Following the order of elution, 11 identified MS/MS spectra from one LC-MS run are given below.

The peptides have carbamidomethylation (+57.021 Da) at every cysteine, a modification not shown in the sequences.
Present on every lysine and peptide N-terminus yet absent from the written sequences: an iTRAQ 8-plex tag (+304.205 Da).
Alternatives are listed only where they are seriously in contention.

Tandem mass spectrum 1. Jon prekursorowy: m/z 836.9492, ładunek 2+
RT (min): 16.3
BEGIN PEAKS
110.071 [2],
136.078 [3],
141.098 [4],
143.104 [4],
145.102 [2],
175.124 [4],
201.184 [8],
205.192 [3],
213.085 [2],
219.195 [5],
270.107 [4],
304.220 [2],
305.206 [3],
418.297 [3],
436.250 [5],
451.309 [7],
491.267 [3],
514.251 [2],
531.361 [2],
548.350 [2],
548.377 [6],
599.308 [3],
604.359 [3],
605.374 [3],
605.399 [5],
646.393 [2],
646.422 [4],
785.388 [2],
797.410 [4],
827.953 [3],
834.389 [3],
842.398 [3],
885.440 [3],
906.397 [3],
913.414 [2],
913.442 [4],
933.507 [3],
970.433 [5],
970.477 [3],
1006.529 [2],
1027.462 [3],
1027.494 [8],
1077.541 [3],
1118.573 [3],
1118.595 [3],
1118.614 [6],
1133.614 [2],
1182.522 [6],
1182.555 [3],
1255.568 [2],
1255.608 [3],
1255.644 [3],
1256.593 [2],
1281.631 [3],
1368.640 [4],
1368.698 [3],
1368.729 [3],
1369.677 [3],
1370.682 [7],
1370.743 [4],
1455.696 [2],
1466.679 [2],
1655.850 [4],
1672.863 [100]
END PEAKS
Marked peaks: 1027.49 is y9 | 514.25 is y9 2+ | 1255.61 is y11 | 646.42 is b3 | 1133.61 is b8 | 827.95 is parent-H2O 2+ | 110.07 is H immonium
Candidate peptides:
1. LLDTEGEAHLDR	probable
Calculated mass: 1671.8735 Da
Error: +6.2 ppm

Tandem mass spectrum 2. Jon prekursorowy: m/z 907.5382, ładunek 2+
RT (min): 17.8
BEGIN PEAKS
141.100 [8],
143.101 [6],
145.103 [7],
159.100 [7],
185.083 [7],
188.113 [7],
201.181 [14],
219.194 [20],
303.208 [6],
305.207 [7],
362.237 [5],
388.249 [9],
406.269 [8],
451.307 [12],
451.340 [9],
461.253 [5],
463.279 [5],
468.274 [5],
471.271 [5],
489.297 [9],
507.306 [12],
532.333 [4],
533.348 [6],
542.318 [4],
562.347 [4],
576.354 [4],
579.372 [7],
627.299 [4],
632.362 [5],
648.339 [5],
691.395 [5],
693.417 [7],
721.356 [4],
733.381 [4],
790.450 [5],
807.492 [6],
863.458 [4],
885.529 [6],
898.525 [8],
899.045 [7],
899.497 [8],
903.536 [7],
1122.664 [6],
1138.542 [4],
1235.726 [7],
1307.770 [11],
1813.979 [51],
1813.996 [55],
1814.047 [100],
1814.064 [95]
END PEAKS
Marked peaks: 579.37 is y2 | 693.42 is y3 | 562.35 is y7 2+ | 1307.77 is y9 | 507.31 is b2 | 691.40 is b4 | 790.45 is b5 | 903.54 is b6 | 489.30 is b2-H2O | 885.53 is b6-H2O | 898.53 is parent-H2O 2+ | 1814.06 is parent
Candidate peptides:
1. TTPSVIAFNQK	probable
Calculated mass: 1813.0559 Da
Error: +3.3 ppm

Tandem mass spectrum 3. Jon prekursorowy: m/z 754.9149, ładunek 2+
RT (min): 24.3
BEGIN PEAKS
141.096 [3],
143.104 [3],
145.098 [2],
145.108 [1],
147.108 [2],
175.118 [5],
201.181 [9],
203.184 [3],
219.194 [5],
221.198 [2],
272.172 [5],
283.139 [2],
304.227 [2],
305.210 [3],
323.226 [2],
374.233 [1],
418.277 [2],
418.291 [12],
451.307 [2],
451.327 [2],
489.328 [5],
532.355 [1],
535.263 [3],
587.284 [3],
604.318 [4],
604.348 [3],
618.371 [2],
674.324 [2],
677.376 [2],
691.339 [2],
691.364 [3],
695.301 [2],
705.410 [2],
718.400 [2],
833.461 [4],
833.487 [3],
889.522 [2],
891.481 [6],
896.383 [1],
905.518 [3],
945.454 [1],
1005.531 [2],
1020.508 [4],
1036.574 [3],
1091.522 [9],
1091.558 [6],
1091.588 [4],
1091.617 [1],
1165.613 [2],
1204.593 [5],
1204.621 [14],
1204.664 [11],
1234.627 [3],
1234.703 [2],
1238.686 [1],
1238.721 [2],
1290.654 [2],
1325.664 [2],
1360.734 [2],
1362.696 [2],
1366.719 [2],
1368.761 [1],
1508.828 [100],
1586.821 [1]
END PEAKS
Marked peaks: 175.12 is y1 | 604.32 is y5 | 691.36 is y6 | 891.48 is y8 | 1020.51 is y9 | 1091.56 is y10 | 418.29 is b1 | 489.33 is b2 | 618.37 is b3 | 705.41 is b4 | 905.52 is b6 | 587.28 is y5-NH3 | 674.32 is y6-NH3 | 1508.83 is parent | 305.21 is intact tag
Candidate peptides:
1. LAESLSPGQFR	confident
Calculated mass: 1507.8301 Da
Error: -9.9 ppm

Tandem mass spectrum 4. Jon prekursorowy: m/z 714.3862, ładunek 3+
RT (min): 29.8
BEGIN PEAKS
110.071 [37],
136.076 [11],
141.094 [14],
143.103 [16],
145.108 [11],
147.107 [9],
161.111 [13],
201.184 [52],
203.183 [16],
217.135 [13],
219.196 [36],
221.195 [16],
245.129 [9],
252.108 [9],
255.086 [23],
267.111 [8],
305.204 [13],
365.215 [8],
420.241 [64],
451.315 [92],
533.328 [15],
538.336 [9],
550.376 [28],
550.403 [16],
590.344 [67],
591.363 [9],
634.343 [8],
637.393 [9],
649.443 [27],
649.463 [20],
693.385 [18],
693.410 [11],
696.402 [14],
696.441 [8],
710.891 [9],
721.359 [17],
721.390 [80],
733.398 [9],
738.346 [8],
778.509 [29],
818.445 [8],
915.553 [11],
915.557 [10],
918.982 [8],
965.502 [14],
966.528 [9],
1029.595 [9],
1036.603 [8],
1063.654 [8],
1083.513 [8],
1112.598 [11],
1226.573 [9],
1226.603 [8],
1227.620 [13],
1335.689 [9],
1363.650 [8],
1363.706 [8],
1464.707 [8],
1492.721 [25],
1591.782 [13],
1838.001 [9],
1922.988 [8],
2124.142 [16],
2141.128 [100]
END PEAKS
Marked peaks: 451.32 is y1 | 550.38 is y2 | 649.46 is y3 | 778.51 is y4 | 915.56 is y5 | 1029.60 is y6 | 710.89 is y9 2+ | 420.24 is b1 | 533.33 is b2 | 590.34 is b3 | 721.39 is b4 | 818.45 is b5 | 965.50 is b6 | 1226.60 is b8 | 1492.72 is b10 | 1591.78 is b11 | 738.35 is b10-NH3 2+ | 693.39 is a4 | 217.14 is internal PF-CO | 245.13 is internal PF | 252.11 is internal NH | 267.11 is internal HE | 110.07 is H immonium
Candidate peptides:
1. DLGMPFFNHEVVK	confident
Calculated mass: 2140.1601 Da
Error: -10.9 ppm

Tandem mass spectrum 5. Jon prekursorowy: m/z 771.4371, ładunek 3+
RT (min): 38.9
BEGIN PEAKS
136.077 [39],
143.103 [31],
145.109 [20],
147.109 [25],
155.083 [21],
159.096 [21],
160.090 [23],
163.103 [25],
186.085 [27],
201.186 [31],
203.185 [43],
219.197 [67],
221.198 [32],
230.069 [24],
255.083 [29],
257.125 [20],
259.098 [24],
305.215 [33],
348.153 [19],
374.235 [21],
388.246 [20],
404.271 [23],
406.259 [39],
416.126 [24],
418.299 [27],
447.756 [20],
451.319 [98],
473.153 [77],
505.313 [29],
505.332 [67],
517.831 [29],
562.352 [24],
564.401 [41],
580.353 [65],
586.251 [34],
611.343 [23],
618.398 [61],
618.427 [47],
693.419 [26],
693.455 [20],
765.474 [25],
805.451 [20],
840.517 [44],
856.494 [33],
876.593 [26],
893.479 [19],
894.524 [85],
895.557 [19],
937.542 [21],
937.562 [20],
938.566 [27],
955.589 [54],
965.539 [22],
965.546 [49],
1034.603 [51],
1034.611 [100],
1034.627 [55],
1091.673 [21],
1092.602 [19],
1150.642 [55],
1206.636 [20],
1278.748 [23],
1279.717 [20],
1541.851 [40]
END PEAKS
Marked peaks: 451.32 is y1 | 580.35 is y2 | 693.46 is y3 | 840.52 is y4 | 937.56 is y5 | 1034.63 is y6 | 406.26 is b1 | 505.33 is b2 | 765.47 is b4 | 894.52 is b5 | 965.55 is b6 | 1150.64 is b8 | 562.35 is y2-H2O | 257.13 is internal AGQ | 348.15 is internal FEA | 305.22 is intact tag
Candidate peptides:
1. TVLFEAGQAGPPFLEK	confident
Calculated mass: 2311.3037 Da
Error: -6.2 ppm

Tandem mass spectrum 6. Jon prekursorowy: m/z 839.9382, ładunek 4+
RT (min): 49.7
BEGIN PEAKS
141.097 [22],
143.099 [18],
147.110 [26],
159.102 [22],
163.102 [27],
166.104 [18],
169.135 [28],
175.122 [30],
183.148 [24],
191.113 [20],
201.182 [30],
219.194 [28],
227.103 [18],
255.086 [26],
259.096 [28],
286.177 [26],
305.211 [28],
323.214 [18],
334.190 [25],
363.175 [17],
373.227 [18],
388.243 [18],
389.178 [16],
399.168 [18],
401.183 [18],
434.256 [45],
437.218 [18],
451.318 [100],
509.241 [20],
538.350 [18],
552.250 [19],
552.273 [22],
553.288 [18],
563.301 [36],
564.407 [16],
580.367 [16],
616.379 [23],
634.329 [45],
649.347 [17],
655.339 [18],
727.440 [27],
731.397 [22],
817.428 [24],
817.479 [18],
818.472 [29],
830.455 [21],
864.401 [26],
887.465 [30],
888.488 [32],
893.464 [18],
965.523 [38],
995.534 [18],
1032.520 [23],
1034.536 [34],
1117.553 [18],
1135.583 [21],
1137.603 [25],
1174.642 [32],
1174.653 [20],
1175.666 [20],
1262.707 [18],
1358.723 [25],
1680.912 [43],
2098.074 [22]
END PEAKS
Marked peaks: 175.12 is y1 | 616.38 is y6 | 1174.65 is y12 | 1358.72 is y14 | 893.46 is y18 2+ | 434.26 is b1 | 563.30 is b2 | 634.33 is b3 | 731.40 is b4 | 830.46 is b5 | 887.47 is b6 | 1034.54 is b7 | 1135.58 is b8 | 305.21 is intact tag | 1175.67 is y12 isotope
Candidate peptides:
1. EEAPVGFTPPELDPNTPSPIFGGSTGGLLR	probable
Calculated mass: 3355.7243 Da
Error: -0.2 ppm

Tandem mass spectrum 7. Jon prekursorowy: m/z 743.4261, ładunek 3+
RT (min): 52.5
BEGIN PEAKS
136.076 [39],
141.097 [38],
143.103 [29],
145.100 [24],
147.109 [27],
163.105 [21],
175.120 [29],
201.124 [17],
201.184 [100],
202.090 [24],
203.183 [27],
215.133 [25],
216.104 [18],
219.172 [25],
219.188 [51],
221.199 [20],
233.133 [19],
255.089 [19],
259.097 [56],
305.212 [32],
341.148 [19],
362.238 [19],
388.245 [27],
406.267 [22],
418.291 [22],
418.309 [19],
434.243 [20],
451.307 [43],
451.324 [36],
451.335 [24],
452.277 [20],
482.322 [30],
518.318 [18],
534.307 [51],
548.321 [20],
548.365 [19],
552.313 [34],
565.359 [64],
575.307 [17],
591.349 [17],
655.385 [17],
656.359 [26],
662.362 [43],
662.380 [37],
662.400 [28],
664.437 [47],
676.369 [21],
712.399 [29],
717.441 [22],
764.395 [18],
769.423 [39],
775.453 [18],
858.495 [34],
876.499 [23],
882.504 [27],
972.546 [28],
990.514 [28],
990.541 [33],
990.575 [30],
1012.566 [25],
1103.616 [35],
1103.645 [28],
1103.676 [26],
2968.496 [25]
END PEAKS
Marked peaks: 451.32 is y1 | 565.36 is y2 | 664.44 is y3 | 1012.57 is y6 | 406.27 is b1 | 662.38 is b3 | 775.45 is b4 | 876.50 is b5 | 990.54 is b6 | 1103.65 is b7 | 858.50 is b5-H2O | 972.55 is b6-H2O | 305.21 is intact tag
Candidate peptides:
1. TQQITNLISNFVNK	confident
Calculated mass: 2227.2786 Da
Error: -9.9 ppm

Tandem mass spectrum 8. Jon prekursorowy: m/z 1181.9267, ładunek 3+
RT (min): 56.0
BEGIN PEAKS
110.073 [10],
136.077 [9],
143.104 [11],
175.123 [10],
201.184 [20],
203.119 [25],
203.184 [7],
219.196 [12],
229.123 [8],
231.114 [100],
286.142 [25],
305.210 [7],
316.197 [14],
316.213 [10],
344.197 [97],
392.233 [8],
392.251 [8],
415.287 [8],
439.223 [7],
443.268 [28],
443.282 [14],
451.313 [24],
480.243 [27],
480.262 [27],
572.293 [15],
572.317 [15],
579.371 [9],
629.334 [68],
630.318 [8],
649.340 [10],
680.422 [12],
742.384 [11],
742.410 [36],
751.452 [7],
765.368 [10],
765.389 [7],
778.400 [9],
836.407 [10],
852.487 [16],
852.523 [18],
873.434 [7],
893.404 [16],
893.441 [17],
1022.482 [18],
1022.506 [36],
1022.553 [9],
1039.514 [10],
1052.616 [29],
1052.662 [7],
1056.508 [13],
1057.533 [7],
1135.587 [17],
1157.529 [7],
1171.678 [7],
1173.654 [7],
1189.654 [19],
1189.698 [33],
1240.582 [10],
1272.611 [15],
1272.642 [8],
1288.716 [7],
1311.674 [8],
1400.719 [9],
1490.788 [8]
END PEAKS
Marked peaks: 480.26 is y4 | 765.39 is y7 | 1022.51 is y9 | 1135.59 is y10 | 1272.64 is y11 | 1400.72 is y12 | 765.37 is y13 2+ | 392.25 is b1 | 778.40 is b4 | 893.44 is b5 | 1056.51 is b6 | 1157.53 is b7 | 1240.58 is b8-H2O | 110.07 is H immonium | 136.08 is Y immonium
Candidate peptides:
1. SAWEDYTTASDADLIAEQHIWAAVDAYAR	probable
Calculated mass: 3542.6897 Da
Error: +19.3 ppm

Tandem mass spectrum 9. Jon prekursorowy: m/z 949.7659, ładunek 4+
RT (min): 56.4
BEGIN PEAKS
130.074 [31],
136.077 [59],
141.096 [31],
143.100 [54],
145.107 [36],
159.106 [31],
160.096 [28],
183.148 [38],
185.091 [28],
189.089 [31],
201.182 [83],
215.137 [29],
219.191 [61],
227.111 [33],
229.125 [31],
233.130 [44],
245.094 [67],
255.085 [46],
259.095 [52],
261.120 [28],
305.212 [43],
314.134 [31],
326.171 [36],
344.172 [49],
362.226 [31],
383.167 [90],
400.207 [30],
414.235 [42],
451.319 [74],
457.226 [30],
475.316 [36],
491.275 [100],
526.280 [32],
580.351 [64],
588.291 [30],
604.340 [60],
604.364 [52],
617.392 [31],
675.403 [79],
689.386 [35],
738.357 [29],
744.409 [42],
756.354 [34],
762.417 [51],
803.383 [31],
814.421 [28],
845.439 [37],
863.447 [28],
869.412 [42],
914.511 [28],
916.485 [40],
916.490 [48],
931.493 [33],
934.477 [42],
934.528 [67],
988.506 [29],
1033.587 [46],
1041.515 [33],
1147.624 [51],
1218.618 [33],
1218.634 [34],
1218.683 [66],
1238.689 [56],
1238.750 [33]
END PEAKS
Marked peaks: 451.32 is y1 | 580.35 is y2 | 1238.69 is y8 | 491.28 is b2 | 604.36 is b3 | 675.40 is b4 | 762.42 is b5 | 934.53 is b7 | 1033.59 is b8 | 1147.62 is b9 | 1218.68 is b10 | 744.41 is b5-H2O | 916.49 is b7-H2O | 314.13 is internal PSE | 136.08 is Y immonium | 305.21 is intact tag
Candidate peptides:
1. GELASTAVNAPM[Oxidation]VPSEVLTELQPYVDLAEK	probable
Calculated mass: 3795.0113 Da
Error: +6.1 ppm

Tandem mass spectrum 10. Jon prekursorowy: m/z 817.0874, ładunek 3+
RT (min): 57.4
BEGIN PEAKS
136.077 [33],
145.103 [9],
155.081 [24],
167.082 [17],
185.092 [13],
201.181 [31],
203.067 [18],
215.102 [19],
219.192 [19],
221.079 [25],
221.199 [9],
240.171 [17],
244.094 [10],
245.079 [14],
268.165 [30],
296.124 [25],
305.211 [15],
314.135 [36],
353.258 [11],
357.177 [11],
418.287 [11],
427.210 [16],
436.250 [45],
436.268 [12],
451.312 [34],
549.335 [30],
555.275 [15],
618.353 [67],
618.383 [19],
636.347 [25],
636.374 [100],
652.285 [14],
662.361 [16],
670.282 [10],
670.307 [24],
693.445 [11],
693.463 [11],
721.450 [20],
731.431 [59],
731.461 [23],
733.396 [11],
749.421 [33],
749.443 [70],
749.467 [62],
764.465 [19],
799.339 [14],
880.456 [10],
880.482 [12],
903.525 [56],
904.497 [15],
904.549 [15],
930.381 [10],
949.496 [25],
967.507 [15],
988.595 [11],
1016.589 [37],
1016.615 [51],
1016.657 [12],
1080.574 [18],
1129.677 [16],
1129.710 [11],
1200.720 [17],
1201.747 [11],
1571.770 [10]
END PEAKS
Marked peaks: 221.08 is y2 | 436.25 is b1 | 549.34 is b2 | 636.37 is b3 | 749.44 is b4 | 903.53 is b6 | 1016.62 is b7 | 1129.71 is b8 | 1200.72 is b9 | 203.07 is y2-H2O | 618.35 is b3-H2O | 731.43 is b4-H2O | 268.17 is internal IPG | 296.12 is internal PSE-H2O | 314.14 is internal PSE | 357.18 is internal LQD | 555.28 is internal PSELQ | 670.31 is internal PSELQD | 305.21 is intact tag
Candidate peptides:
1. MLSIPGLIAPSELQDEMVDS	probable
Calculated mass: 2448.2435 Da
Error: -1.3 ppm
Source protein: methionine--tRNA ligase (Ahy_A03g016141, A0A445E2D4)
Protein's organism: Arachis hypogaea

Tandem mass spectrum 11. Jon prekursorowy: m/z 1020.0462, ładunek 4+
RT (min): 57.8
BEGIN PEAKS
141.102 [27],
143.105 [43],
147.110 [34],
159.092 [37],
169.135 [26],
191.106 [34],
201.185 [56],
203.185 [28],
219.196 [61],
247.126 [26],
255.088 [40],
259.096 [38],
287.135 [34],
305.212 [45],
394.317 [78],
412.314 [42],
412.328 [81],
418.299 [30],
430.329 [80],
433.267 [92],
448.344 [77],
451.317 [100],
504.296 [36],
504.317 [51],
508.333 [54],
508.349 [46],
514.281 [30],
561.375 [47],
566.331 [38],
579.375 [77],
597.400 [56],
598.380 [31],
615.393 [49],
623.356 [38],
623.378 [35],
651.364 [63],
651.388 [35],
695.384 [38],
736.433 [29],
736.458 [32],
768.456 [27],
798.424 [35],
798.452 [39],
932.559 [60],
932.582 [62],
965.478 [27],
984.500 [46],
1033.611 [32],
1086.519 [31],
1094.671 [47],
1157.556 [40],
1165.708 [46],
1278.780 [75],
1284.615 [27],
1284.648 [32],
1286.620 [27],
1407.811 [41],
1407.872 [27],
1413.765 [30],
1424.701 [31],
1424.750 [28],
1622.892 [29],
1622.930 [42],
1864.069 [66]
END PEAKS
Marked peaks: 451.32 is y1 | 695.38 is y3 | 1086.52 is y6 | 1157.56 is y7 | 1286.62 is y8 | 1094.67 is b4 | 1165.71 is b5 | 1278.78 is b6 | 1407.81 is b7 | 768.46 is b8 2+ | 1622.93 is b9 | 1864.07 is b11 | 159.09 is W immonium | 305.21 is intact tag
Candidate peptides:
1. KIEDAIEQSIQWLDSNQLAEADEFEDK	probable
Calculated mass: 4076.0994 Da
Error: +13.8 ppm

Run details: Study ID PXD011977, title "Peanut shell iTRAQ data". organism=Arachis hypogaea. Recorded for this sample: run type: fraction series; material: shell; extract: high-pH reversed-phase peptide fraction; itraq channels: mixed treatment conditions. Enzyme used for proteolysis: trypsin. Spectra from TripleTOF 5600.